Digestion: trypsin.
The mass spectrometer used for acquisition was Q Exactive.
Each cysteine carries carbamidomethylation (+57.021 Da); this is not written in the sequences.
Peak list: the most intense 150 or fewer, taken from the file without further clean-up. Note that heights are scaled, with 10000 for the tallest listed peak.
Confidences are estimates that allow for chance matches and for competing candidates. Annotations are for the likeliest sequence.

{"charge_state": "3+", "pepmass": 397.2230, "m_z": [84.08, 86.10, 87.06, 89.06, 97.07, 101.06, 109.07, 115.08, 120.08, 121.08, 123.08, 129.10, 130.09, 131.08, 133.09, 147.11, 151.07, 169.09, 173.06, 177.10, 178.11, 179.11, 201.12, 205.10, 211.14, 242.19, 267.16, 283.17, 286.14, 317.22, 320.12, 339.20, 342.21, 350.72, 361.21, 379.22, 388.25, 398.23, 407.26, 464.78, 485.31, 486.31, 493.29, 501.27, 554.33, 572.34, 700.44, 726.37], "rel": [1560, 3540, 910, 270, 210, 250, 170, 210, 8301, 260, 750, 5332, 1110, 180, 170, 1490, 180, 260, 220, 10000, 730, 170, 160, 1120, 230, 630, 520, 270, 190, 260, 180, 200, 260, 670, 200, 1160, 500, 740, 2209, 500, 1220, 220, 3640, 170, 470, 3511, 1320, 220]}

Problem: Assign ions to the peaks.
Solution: 147.11 = y1 +K, 317.22 = y3 +GL, 388.25 = y4 +A, 485.31 = y5 +P, 572.34 = y6 +S, 700.44 = y7 +K, 350.72 = y7 2+, 407.26 = y8 2+ +L, 464.78 = y9 2+ +D, 493.29 = y10 2+ +G, 205.10 = b2 +GF, 129.10 = y1-H2O, 242.19 = y2-H2O, 554.33 = y6-H2O, 342.21 = y7-NH3 2+, 177.10 = a2, 173.06 = internal-GD, 286.14 = internal-GDL, 320.12 = internal-FGD, 339.20 = internal-PAGL, 84.08 = imm K-NH3, 86.10 = imm L/I, 120.08 = imm F, 121.08 = imm F isotope, 178.11 = a2 isotope, 179.11 = a2 2nd isotope

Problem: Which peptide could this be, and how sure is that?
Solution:
1) GFGDLKSPAGLK (99%)